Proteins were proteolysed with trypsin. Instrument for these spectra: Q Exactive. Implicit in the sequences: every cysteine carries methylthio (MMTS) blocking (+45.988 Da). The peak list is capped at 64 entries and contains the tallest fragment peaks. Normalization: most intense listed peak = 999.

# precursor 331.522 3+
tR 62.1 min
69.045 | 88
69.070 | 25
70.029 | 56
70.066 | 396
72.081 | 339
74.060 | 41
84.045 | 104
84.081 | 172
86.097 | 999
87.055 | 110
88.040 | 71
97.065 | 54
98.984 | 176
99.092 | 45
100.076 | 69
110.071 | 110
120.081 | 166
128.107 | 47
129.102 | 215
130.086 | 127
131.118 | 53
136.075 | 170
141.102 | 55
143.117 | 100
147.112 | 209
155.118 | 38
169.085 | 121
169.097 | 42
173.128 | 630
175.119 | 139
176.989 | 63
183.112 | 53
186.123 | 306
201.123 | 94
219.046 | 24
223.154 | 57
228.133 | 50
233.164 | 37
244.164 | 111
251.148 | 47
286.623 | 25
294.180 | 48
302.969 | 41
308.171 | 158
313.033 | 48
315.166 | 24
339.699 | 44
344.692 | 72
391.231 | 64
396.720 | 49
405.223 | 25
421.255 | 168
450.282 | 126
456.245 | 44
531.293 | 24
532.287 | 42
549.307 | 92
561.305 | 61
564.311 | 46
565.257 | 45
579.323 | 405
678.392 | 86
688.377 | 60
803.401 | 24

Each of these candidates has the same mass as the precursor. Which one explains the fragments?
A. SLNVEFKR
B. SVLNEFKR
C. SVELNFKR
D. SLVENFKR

Best fit: A
Matched b and y ions stand at 8 for A, 3 for B, 2 for C and 4 for D.

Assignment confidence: very strong
Peak assignments: 72.081 is imm(V); 84.045 is imm(E-H2O); 84.081 is imm(K-NH3); 86.097 is imm(L/I); 87.055 is imm(N); 120.081 is imm(F); 173.128 is a2; 175.119 is y1; 183.112 is b2-H2O; 201.123 is b2; 228.133 is internal-LN; 315.166 is b3; 339.699 is y5++; 396.720 is y6++; 450.282 is y3; 456.245 is internal-LNVE; 579.323 is y4; 678.392 is y5